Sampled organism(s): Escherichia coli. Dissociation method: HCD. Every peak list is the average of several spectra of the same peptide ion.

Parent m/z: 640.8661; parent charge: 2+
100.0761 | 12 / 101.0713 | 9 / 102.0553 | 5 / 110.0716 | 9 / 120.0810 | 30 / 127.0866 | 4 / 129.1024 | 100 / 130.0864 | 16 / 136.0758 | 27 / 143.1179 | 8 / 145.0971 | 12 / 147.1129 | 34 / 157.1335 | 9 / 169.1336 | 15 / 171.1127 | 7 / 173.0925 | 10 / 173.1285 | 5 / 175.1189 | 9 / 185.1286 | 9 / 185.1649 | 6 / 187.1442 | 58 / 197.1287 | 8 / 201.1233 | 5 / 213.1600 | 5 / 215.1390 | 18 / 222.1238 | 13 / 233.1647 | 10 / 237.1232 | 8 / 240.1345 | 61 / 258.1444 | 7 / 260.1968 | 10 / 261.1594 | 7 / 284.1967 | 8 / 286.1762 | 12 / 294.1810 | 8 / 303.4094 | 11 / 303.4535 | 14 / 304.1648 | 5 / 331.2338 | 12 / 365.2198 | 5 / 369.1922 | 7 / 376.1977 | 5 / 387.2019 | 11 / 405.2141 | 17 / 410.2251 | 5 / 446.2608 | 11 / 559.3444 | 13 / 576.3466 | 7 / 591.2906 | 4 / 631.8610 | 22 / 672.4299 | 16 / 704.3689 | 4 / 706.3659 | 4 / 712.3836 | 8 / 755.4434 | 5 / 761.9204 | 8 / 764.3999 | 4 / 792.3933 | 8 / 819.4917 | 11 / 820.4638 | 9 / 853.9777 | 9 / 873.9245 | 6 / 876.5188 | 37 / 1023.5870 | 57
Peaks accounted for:
129.1024	y1-H2O
240.1345	b2-H2O
1023.5870	y9
876.5188	y8
147.1129	y1
120.0810	imm. F
631.8610	prec-H2O++
405.2141	b3
130.0864	y1-NH3
672.4299	y6
559.3444	y5
331.2338	y3
446.2608	y4
819.4917	y7
387.2019	b3-H2O
233.1647	int(FL-CO)
260.1968	y2
185.1286	int(AL)
157.1335	int(AL-CO)
258.1444	b2
261.1594	int(FL)
576.3466	y10++
102.0553	a1
591.2906	b5-H2O
Candidate: EKFGFLLDALK, confident, 99%
Modifications: none
Chemical formula: C62H97N13O16
Share of listed intensity explained: 57%
Backbone bonds with an ion: 10 of 10
Protein match: Aspartate--tRNA ligase (aspS, P21889)
Protein positions: 512-522